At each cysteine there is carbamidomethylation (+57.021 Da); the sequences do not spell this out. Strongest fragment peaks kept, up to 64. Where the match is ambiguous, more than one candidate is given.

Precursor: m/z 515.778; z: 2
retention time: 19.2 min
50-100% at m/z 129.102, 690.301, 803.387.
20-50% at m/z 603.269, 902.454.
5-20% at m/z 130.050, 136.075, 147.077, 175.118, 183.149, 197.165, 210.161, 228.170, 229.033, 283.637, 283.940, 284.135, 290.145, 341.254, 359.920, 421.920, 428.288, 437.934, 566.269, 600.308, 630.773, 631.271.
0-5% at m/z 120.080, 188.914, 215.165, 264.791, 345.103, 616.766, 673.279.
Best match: KVISPSEDR
Estimated confidence: very strong
Modifications: none | Molecular formula: C43H75N13O16 | Calculated mass: 1029.5455 Da | Cleavages seen: 6 of 8 | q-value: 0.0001 | Protein match: Protein kinase C alpha type (PRKCA, P17252) | Residues: 316-324 | Neutral mass: 1029.541 Da | Order not fixed by the main ion series: P5-E7
Interpreted peaks: 175.118 y1 +R, 290.145 y2 +D, 603.269 y5 +PSE, 690.301 y6 +S, 803.387 y7 +I, 902.454 y8 +V, 228.170 b2 +KV, 341.254 b3 +I, 428.288 b4 +S, 673.279 y6-NH3, 210.161 b2-H2O

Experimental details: organism=Homo sapiens. Experimental condition: material: frontal cortex; clinical group: Alzheimer's disease. The proteins underwent Lys-N digestion. Peptides were fragmented with HCD and the spectra were recorded on Orbitrap Eclipse.